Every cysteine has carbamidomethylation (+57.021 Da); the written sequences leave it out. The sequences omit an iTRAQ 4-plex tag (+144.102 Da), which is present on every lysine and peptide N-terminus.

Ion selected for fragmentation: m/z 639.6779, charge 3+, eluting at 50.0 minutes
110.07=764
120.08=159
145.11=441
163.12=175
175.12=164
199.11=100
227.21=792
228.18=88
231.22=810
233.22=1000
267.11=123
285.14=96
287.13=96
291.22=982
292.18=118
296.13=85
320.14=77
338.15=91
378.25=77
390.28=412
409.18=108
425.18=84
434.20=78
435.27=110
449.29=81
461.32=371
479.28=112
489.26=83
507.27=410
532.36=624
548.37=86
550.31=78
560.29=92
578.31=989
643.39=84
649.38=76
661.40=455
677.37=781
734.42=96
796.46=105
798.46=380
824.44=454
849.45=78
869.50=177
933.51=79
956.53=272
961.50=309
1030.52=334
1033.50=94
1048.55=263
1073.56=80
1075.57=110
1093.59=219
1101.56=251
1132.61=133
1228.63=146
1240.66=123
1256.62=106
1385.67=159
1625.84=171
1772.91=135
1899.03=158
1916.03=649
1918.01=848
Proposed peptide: FSQAVFHSAHEAAVK - 99%
Modified residues: only the fixed ones
Molecular formula: C82[13C]6H133N23[15N]2O23
Mass error: -1.5 ppm
Bonds covered: 13 of 14
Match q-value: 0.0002
From protein: Probable cytosol aminopeptidase (pepA, A0A1D3FVX5)
Protein's organism: Neisseria gonorrhoeae
Measured neutral mass: 1916.012 Da
Residues whose order the peaks leave open: S2-Q3
Ions assigned:
immonium H 110.07
immonium F 120.08
tag ion 145.11
HE internal 267.11
FH internal 285.14
SQA internal 287.13
y1 291.22
b1 292.18
HSA internal 296.13
AHE-18 internal 320.14
AHE internal 338.15
y2 390.28
AHEA internal 409.18
SAHE internal 425.18
y3 461.32
a3 479.28
b3-18 489.26
b3 507.27
y4 532.36
a4 550.31
b9^2+ 560.29
b4 578.31
y5-18 643.39
a5 649.38
y5 661.40
b5 677.37
y6 798.46
b6 824.44
y7 869.50
a7 933.51
y8 956.53
b7 961.50
b8-18 1030.52
y9 1093.59
b9-18 1101.56
a10 1228.63
y10 1240.66
b10 1256.62
b11 1385.67
y14 1625.84

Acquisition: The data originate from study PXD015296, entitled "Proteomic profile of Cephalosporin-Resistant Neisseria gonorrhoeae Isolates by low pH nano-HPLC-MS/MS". The sample was taken from Neisseria gonorrhoeae. Recorded for this sample: material: cells; medium: GC agar; time: 20 h growth; extract: whole-cell lysate, tryptic peptides; itraq channels: reference strain ATCC 49226 (114) and three cephalosporin-resistant clinical isolates (115, 116, 117). Protein cleavage by trypsin. Analysis was carried out on Q Exactive.